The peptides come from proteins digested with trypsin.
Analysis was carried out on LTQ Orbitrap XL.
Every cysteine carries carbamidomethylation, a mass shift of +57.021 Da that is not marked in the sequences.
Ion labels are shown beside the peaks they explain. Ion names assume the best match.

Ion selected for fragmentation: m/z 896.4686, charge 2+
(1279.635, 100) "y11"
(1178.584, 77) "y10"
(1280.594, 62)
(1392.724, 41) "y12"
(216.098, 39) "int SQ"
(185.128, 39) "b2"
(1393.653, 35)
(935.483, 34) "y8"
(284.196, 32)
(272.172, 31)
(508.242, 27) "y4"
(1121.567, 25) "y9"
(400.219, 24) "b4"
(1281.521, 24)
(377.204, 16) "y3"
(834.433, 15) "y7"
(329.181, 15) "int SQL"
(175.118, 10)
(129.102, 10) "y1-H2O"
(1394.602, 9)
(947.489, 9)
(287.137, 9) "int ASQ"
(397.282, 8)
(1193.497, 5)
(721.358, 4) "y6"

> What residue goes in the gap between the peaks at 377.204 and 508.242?
The interval measures 131.038 and matches methionine (M), residue mass 131.040.

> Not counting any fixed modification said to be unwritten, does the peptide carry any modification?
No reportable modification.

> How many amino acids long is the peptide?
16 residues long.

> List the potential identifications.
LASQLTGWTLNVMTEK [99%]

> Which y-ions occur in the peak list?
y3, y4, y6, y7, y8, y9, y10, y11 and y12.

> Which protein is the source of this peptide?
Transcription termination/antitermination protein NusA (nusA, Q88DV6), residues 329 to 344.

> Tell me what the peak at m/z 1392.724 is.
Peak at m/z 1392.724, assigned y12: the last 12 residues (LTGWTLNVMTEK), charge 1+.

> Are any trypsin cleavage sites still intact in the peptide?
None.